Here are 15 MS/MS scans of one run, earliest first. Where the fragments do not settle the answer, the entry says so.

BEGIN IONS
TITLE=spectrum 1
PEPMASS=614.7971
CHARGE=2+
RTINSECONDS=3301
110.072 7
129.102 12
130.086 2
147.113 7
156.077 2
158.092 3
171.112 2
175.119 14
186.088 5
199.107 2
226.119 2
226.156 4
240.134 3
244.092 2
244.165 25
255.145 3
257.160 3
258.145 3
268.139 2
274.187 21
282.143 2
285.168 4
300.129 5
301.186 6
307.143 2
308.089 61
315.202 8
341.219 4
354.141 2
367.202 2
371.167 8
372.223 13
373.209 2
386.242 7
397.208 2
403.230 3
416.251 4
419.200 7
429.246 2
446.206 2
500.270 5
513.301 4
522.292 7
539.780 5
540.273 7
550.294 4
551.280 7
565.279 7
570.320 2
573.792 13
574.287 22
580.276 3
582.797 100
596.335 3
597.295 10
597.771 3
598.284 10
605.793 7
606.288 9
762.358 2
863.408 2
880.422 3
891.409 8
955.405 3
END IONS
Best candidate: QRQHM(ox)EEVR
Certainty: 99%
Also possible: -
Marked peaks:
- 110.072: imm(H)
- 158.092: y1-NH3
- 175.119: y1
- 257.160: y2-NH3
- 268.139: b2-NH3
- 274.187: y2
- 285.168: b2
- 403.230: y3
- 582.797: precursor-CH4SO 2+
- 605.793: precursor-H2O 2+
- 606.288: precursor-NH3 2+
- 880.422: y7-CH4SO
- 891.409: b7-CH4SO
- 955.405: b7

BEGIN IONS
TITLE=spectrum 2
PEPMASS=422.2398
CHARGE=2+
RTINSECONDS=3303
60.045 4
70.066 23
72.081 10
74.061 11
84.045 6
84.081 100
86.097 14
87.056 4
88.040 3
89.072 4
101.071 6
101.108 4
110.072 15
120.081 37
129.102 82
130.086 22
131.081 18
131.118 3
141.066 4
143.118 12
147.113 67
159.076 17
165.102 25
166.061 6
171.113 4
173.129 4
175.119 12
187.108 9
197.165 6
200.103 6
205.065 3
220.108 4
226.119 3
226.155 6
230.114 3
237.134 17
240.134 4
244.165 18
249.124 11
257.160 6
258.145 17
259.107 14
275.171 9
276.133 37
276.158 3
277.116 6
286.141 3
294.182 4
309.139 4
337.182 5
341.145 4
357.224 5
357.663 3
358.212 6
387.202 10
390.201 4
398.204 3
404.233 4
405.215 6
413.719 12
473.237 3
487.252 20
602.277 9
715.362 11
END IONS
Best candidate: not identified

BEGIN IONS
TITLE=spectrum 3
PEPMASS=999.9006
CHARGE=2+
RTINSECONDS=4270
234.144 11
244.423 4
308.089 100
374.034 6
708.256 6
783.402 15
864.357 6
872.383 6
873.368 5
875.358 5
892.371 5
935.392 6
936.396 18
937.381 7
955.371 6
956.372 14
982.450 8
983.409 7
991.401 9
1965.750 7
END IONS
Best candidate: EDTDSQSKEDGVEDDDSK
Certainty: 60%
Also possible: -
Marked peaks:
- 234.144: y2
- 708.256: y6
- 864.357: y8
- 873.368: b8-H2O
- 935.392: y17 2+
- 991.401: precursor-NH3 2+

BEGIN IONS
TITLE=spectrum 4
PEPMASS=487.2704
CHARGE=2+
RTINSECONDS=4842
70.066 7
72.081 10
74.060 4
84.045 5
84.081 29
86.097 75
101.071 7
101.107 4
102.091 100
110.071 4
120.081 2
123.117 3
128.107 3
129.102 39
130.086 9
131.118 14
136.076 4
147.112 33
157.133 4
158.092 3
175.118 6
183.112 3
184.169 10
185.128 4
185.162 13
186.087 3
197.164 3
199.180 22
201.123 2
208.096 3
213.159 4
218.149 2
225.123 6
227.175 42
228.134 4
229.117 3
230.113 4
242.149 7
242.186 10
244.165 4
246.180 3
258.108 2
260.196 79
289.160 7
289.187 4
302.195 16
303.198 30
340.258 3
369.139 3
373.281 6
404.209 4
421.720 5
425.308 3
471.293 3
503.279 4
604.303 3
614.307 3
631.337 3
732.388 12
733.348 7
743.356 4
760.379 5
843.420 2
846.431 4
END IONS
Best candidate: LQTQVDAAK
Certainty: 99%
Also possible: -
Marked peaks:
- 72.081: imm(V)
- 74.060: imm(T)
- 84.045: imm(Q-NH3)
- 84.081: imm(K-NH3)
- 86.097: imm(L/I)
- 101.071: imm(Q)
- 101.107: imm(K)
- 129.102: y1-H2O
- 130.086: y1-NH3
- 147.112: y1
- 201.123: y2-NH3
- 218.149: y2
- 225.123: b2-NH3
- 242.149: b2
- 258.108: DAA internal
- 289.187: y3
- 404.209: y4
- 421.720: y8-H2O 2+
- 503.279: y5
- 614.307: y6-NH3
- 631.337: y6
- 732.388: y7
- 843.420: y8-NH3

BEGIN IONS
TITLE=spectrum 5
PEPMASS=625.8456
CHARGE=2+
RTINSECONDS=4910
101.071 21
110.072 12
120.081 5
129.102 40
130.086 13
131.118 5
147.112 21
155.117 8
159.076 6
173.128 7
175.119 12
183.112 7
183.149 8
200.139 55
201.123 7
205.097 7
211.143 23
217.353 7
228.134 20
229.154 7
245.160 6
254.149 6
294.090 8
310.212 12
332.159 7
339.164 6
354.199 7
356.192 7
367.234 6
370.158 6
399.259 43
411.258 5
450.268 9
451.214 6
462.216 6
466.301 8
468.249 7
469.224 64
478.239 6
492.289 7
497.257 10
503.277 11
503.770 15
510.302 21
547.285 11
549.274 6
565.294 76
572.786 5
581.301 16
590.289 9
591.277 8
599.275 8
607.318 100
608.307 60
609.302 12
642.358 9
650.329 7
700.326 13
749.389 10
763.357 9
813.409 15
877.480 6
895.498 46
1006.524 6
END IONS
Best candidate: NIQPGVSHATVK
Certainty: 90%
Also possible: -
Marked peaks:
- 101.071: imm(Q)
- 110.072: imm(H)
- 129.102: y1-H2O
- 130.086: y1-NH3
- 147.112: y1
- 200.139: a2
- 228.134: b2
- 229.154: y2-NH3
- 254.149: PGV internal
- 339.164: b3-NH3
- 356.192: b3
- 478.239: PGVSH internal
- 503.277: y10-H2O 2+
- 503.770: y10-NH3 2+
- 549.274: PGVSHA internal
- 642.358: y6
- 877.480: y9-H2O
- 895.498: y9
- 1006.524: y10-NH3

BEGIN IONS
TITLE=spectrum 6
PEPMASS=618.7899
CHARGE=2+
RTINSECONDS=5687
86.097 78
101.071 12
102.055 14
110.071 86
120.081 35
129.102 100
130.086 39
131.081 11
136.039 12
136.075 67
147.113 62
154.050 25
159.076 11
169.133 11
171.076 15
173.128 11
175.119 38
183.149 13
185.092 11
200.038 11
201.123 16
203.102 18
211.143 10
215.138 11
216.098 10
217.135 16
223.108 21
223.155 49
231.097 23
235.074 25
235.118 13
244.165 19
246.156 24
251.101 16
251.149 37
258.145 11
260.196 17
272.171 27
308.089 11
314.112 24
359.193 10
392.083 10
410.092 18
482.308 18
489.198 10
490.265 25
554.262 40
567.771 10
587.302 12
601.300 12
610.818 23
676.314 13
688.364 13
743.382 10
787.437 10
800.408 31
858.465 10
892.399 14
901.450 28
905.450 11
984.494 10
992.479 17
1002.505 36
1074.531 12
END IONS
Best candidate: SM(ox)TTGC(cam)TPIPR
Certainty: 99%
Also possible: -
Marked peaks:
- 86.097: imm(L/I)
- 171.076: b2-CH4SO
- 175.119: y1
- 235.074: b2
- 272.171: y2
- 482.308: y4
- 743.382: y6
- 800.408: y7
- 901.450: y8
- 984.494: y9-H2O
- 1002.505: y9

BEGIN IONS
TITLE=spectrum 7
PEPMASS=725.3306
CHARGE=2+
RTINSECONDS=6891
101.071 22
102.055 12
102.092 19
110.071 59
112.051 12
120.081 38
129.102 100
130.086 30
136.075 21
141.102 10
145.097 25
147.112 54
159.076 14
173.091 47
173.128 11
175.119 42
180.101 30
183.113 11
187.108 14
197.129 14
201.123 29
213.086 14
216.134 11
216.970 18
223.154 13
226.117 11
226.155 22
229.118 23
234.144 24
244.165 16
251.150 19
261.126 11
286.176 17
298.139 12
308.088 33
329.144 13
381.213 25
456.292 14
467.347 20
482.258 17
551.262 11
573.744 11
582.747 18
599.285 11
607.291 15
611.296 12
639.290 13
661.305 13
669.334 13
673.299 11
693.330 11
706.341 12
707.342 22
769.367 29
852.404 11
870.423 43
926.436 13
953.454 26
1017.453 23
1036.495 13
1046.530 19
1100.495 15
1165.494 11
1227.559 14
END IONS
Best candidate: TALM(ox)M(ox)TSAETFSK
Certainty: 99%
Also possible: -
Marked peaks:
- 102.055: imm(E)
- 120.081: imm(F)
- 129.102: y1-H2O
- 130.086: y1-NH3
- 145.097: a2
- 147.112: y1
- 173.091: b2
- 216.134: y2-H2O
- 234.144: y2
- 286.176: b3
- 381.213: y3
- 482.258: y4
- 573.744: y10-H2O 2+
- 582.747: y10 2+
- 607.291: y11-CH4SO 2+
- 611.296: y5
- 639.290: y11 2+
- 693.330: precursor-CH4SO 2+
- 769.367: y7
- 852.404: y8-H2O
- 870.423: y8
- 953.454: y9-CH4SO
- 1017.453: y9
- 1100.495: y10-CH4SO

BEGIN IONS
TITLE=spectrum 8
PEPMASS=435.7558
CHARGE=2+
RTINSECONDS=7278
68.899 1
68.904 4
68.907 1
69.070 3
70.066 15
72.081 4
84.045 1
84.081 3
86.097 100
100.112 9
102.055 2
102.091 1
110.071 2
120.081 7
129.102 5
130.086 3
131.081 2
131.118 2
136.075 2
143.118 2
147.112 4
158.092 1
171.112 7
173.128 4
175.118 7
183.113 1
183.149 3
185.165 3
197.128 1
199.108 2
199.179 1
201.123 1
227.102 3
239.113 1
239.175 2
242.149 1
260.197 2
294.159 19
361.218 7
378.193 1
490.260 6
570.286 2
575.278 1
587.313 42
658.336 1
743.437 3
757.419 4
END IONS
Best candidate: IGIPESVR
Certainty: 99%
Also possible: -
Marked peaks:
- 70.066: imm(P)
- 72.081: imm(V)
- 84.045: imm(E-H2O)
- 86.097: imm(L/I)
- 102.055: imm(E)
- 143.118: a2
- 158.092: y1-NH3
- 171.112: b2
- 175.118: y1
- 199.108: PE-CO internal
- 227.102: PE internal
- 294.159: y5 2+
- 361.218: y3
- 490.260: y4
- 570.286: y5-NH3
- 587.313: y5
- 757.419: y7

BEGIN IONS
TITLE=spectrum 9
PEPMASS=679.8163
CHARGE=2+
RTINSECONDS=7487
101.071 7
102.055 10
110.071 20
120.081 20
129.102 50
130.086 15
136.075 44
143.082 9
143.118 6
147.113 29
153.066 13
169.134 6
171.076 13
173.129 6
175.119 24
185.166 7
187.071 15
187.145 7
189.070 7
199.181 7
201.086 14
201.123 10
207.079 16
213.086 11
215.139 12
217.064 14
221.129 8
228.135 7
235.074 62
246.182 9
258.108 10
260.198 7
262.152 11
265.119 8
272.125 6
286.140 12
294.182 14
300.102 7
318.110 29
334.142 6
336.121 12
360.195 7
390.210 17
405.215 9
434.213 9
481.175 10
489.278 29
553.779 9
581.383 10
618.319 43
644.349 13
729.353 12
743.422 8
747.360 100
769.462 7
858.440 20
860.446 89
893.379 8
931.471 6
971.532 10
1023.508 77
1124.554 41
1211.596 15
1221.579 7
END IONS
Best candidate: M(ox)STYLEEVQSR
Certainty: 99%
Also possible: -
Marked peaks:
- 101.071: imm(Q)
- 102.055: imm(E)
- 136.075: imm(Y)
- 171.076: b2-CH4SO
- 175.119: y1
- 207.079: a2
- 217.064: b2-H2O
- 228.135: VQ internal
- 235.074: b2
- 262.152: y2
- 265.119: TY internal
- 272.125: b3-CH4SO
- 318.110: b3-H2O
- 336.121: b3
- 390.210: y3
- 481.175: b4-H2O
- 489.278: y4
- 553.779: y9-H2O 2+
- 618.319: y5
- 729.353: y6-H2O
- 747.360: y6
- 860.446: y7
- 1023.508: y8
- 1124.554: y9
- 1211.596: y10

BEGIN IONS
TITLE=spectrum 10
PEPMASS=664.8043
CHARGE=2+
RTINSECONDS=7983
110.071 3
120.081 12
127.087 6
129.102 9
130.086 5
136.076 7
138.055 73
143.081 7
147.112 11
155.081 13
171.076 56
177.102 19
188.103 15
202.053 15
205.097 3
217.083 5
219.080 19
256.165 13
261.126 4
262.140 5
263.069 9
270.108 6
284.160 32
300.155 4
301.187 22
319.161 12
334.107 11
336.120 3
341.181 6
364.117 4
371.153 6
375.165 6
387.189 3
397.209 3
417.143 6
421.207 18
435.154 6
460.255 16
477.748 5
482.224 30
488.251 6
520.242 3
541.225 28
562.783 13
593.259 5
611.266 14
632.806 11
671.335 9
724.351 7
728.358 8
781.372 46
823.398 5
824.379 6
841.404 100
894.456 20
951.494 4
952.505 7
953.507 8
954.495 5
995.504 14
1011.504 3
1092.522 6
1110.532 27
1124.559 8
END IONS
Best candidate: AM(ox)DTLGLEYGDK
Certainty: 99%
Also possible: -
Marked peaks:
- 129.102: y1-H2O
- 130.086: y1-NH3
- 136.076: imm(Y)
- 147.112: y1
- 155.081: b2-CH4SO
- 219.080: b2
- 262.140: y2
- 270.108: b3-CH4SO
- 300.155: GLE internal
- 319.161: y3
- 334.107: b3
- 336.120: YGD internal
- 364.117: M(ox)DT internal
- 371.153: b4-CH4SO
- 387.189: DTLG internal
- 417.143: b4-H2O
- 435.154: b4
- 482.224: y4
- 593.259: y5-H2O
- 611.266: y5
- 632.806: precursor-CH4SO 2+
- 724.351: y6
- 781.372: y7
- 894.456: y8
- 995.504: y9
- 1092.522: y10-H2O
- 1110.532: y10

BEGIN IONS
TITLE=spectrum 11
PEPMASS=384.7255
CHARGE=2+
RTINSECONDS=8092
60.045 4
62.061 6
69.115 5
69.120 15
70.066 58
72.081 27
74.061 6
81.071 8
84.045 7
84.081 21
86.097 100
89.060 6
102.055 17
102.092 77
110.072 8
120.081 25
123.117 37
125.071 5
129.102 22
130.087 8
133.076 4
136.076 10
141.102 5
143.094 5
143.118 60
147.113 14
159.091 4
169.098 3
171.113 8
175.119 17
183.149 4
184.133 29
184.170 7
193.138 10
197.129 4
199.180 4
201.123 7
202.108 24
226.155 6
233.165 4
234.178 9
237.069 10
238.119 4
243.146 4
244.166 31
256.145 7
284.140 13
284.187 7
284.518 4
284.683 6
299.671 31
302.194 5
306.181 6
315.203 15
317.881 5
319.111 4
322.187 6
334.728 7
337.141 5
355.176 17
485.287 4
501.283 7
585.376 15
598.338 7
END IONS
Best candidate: GLPWAPK
Certainty: 99%
Also possible: -
Marked peaks:
- 70.066: imm(P)
- 84.081: imm(K-NH3)
- 86.097: imm(L/I)
- 129.102: y1-H2O
- 130.087: y1-NH3
- 143.118: a2
- 147.113: y1
- 159.091: imm(W)
- 171.113: b2
- 226.155: y2-H2O
- 244.166: y2
- 299.671: y5 2+
- 315.203: y3
- 355.176: PWA internal
- 501.283: y4
- 598.338: y5

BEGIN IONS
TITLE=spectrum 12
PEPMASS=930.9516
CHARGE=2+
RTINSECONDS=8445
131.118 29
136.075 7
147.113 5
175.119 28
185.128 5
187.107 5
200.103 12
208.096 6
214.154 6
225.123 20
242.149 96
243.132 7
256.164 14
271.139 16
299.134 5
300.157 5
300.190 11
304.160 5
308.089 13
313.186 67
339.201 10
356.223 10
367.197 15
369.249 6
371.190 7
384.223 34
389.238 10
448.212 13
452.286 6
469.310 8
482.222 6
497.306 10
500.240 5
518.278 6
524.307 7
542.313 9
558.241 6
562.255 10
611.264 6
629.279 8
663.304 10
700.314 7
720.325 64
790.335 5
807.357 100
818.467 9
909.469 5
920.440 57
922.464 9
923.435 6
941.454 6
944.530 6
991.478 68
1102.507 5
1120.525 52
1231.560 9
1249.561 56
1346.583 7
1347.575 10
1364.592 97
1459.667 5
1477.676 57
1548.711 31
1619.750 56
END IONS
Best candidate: LQAALDEEALSGTNGSER
Certainty: 99%
Also possible: -
Marked peaks:
- 175.119: y1
- 185.128: AL internal
- 200.103: QA internal
- 214.154: a2
- 225.123: b2-NH3
- 242.149: b2
- 256.164: AAL internal
- 271.139: QAA internal
- 300.157: ALD internal
- 304.160: y2
- 313.186: b3
- 367.197: b4-NH3
- 371.190: AALD internal
- 384.223: b4
- 448.212: y4
- 469.310: a5
- 497.306: b5
- 562.255: y5
- 663.304: y6
- 720.325: y7
- 790.335: y8-NH3
- 807.357: y8
- 920.440: y9
- 941.454: b9
- 991.478: y10
- 1102.507: y11-H2O
- 1120.525: y11
- 1231.560: y12-H2O
- 1249.561: y12
- 1346.583: y13-H2O
- 1347.575: y13-H2O 13C
- 1364.592: y13
- 1459.667: y14-H2O
- 1477.676: y14
- 1548.711: y15
- 1619.750: y16

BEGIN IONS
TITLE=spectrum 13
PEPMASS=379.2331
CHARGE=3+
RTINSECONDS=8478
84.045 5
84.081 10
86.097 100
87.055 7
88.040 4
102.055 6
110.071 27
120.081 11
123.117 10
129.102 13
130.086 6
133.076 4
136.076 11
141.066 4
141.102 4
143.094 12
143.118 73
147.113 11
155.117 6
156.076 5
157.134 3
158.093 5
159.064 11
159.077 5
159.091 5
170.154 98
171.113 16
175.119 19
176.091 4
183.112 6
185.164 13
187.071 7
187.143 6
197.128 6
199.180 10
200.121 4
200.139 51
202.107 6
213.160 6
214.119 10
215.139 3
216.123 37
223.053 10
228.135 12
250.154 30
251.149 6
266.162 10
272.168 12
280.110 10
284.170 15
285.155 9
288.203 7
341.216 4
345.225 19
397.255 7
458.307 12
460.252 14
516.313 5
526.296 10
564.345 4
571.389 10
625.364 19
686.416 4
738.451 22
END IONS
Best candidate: AVNILVELHK
Certainty: 99%
Also possible: -
Marked peaks:
- 84.045: imm(E-H2O)
- 84.081: imm(K-NH3)
- 86.097: imm(L/I)
- 87.055: imm(N)
- 102.055: imm(E)
- 110.071: imm(H)
- 129.102: y1-H2O
- 130.086: y1-NH3
- 143.118: a2
- 147.113: y1
- 171.113: b2
- 266.162: y2-H2O
- 284.170: y2
- 285.155: b3
- 341.216: NIL internal
- 397.255: y3
- 526.296: y4
- 625.364: y5
- 738.451: y6

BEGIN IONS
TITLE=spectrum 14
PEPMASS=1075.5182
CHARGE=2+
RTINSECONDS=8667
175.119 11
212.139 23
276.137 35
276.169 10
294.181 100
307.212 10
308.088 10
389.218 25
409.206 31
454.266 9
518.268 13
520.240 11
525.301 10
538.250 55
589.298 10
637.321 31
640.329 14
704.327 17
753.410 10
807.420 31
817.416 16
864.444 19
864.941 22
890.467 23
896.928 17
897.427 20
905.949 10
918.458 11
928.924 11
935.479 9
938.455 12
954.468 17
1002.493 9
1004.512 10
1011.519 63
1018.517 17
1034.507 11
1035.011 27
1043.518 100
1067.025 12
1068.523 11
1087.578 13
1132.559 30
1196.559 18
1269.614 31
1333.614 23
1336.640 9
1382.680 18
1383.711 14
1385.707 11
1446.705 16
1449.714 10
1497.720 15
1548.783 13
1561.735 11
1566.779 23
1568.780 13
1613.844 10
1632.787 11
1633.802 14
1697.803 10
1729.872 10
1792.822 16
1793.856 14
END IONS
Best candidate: M(ox)KLEADLHNM(ox)QGLVEDFK
Certainty: 99%
Also possible: -
Marked peaks:
- 212.139: b2-CH4SO
- 276.137: b2
- 276.169: y2-H2O
- 294.181: y2
- 389.218: b3
- 409.206: y3
- 454.266: b4-CH4SO
- 518.268: b4
- 520.240: y4-H2O
- 525.301: b5-CH4SO
- 538.250: y4
- 589.298: b5
- 637.321: y5
- 640.329: b6-CH4SO
- 704.327: b6
- 753.410: b7-CH4SO
- 807.420: y7
- 817.416: b7
- 890.467: b8-CH4SO
- 918.458: y8-NH3
- 928.924: b16 2+
- 935.479: y8
- 954.468: b8
- 1004.512: b9-CH4SO
- 1018.517: y9-CH4SO
- 1043.518: precursor-CH4SO 2+
- 1068.523: b9
- 1132.559: y10-CH4SO
- 1196.559: y10
- 1269.614: y11-CH4SO
- 1333.614: y11
- 1446.705: y12
- 1449.714: b13-CH4SO
- 1497.720: y13-CH4SO
- 1548.783: b14-CH4SO
- 1561.735: y13
- 1632.787: y14
- 1633.802: y14 13C
- 1697.803: y15-CH4SO

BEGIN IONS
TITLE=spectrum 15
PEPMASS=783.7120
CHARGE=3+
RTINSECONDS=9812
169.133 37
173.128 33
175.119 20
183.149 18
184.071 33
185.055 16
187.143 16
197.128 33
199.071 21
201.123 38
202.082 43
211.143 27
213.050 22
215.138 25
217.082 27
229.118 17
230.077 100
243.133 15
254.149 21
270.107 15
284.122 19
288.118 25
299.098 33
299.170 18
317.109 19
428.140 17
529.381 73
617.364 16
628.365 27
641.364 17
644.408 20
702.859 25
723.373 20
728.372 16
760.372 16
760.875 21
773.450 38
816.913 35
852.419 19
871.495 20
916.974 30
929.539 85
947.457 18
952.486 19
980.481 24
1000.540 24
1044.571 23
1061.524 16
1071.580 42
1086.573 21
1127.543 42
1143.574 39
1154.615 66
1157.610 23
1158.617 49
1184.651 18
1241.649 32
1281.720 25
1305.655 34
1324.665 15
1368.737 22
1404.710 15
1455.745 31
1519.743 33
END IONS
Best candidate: NDSEASLIDVM(ox)NDGVEDLRLK
Certainty: 99%
Also possible: -
Marked peaks:
- 173.128: SL-CO internal
- 199.071: SE-H2O internal
- 201.123: SL internal
- 202.082: a2
- 213.050: b2-NH3
- 217.082: SE internal
- 229.118: ID internal
- 230.077: b2
- 270.107: SEA-H2O internal
- 288.118: SEA internal
- 299.098: b3-H2O
- 317.109: b3
- 428.140: b4-H2O
- 529.381: y4
- 644.408: y5
- 702.859: y12 2+
- 728.372: y13-CH4SO 2+
- 760.372: y13 2+
- 760.875: y13 2+ 13C
- 773.450: y6
- 816.913: y14 2+
- 916.974: y16 2+
- 929.539: y8
- 952.486: y17 2+
- 1044.571: y9
- 1158.617: y10
- 1241.649: y11-CH4SO
- 1305.655: y11
- 1404.710: y12
- 1455.745: y13-CH4SO
- 1519.743: y13

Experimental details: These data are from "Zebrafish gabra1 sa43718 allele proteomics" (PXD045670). Taxon: Danio rerio. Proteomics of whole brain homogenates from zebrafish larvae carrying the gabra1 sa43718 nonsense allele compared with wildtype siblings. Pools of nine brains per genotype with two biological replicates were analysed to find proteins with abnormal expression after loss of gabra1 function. Sample details: material: whole brain homogenate. Proteins were cut into peptides with trypsin. The measurements were made on Q Exactive.